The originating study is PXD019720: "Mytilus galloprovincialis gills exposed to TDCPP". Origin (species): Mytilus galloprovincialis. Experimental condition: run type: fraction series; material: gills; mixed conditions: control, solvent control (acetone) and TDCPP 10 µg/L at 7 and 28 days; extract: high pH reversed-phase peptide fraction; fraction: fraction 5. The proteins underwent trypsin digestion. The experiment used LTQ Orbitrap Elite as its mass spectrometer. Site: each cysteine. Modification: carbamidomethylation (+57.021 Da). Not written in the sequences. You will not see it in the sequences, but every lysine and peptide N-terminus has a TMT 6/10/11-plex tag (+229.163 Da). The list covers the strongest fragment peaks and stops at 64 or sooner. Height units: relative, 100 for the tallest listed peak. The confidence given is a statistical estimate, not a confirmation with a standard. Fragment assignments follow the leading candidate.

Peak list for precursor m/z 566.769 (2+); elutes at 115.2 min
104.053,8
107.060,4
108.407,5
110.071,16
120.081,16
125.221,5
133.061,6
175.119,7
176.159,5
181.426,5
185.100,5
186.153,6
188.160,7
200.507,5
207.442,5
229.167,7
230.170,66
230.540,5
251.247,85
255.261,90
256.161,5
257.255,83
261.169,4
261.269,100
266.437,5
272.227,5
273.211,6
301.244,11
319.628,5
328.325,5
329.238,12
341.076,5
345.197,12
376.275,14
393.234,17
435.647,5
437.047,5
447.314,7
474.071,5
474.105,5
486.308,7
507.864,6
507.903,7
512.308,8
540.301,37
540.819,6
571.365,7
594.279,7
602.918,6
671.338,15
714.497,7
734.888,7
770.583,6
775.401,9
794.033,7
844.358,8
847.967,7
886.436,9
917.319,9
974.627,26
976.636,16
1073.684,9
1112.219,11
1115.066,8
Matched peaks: immonium M at 104.053, immonium F at 120.081, y1 at 133.061, cleaved tag at 230.170, b1 at 393.234, a2 at 512.308, b2 at 540.301, b3 at 671.338, b5 at 886.436
Candidates:
#1 YFMSQNN, probability 90%
Modified residues: only the fixed ones; Share of listed intensity explained: 20%; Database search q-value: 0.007; From protein: Cytochrome b5 (MGAL_10B048882, A0A8B6BJ68); Residues the ladder does not order: S4-Q5